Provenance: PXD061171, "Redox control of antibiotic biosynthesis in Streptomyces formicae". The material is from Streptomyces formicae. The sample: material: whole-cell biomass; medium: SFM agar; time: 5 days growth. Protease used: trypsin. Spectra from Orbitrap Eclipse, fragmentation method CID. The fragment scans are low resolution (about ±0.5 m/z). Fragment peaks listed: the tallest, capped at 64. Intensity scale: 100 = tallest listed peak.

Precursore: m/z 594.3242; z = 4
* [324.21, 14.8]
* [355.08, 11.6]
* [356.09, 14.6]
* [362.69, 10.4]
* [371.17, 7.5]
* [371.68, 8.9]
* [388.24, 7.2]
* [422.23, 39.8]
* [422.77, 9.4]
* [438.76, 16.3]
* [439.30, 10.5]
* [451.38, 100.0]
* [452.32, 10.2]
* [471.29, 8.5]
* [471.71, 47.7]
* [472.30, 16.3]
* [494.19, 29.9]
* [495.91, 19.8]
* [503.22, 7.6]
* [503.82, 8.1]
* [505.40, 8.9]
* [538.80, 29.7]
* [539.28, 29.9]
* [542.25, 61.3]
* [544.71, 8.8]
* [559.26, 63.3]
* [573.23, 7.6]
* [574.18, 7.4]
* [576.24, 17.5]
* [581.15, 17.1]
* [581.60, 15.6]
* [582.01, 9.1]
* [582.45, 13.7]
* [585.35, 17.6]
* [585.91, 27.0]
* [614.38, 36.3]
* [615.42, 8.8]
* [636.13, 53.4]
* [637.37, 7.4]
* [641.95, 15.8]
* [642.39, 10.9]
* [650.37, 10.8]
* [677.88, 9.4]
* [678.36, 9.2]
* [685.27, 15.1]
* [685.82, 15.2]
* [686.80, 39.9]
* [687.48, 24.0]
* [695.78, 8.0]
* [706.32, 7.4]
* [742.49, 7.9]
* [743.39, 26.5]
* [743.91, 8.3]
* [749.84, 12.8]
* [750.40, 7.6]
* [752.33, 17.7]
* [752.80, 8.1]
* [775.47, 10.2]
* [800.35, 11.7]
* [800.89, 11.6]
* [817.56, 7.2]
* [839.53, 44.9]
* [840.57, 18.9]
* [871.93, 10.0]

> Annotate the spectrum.
451.38 is y1+, 542.25 is y6++, 686.80 is b11-H2O++, 614.38 is y2+, 538.80 is b8++, 752.33 is b12++, 576.24 is b3+, 749.84 is y10++, 800.35 is y11++, 452.32 is y1+ M+1, 775.47 is b5+, 505.40 is b2+, 615.42 is y2+ M+1, 695.78 is b11++, 742.49 is y3+

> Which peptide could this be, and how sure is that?
(+304.21)-AEAAQTEAQSVLEQYK(+304.21)
Probability correct: 99%
Other candidates: none found

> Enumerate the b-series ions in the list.
b2, b3, b5, b8, b11 and b12.

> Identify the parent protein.
ATP synthase subunit b (atpF, A0A291QGD3), residues 64 to 79.

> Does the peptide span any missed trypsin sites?
Missed sites: 0.

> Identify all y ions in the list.
y1, y2, y3, y6, y10 and y11.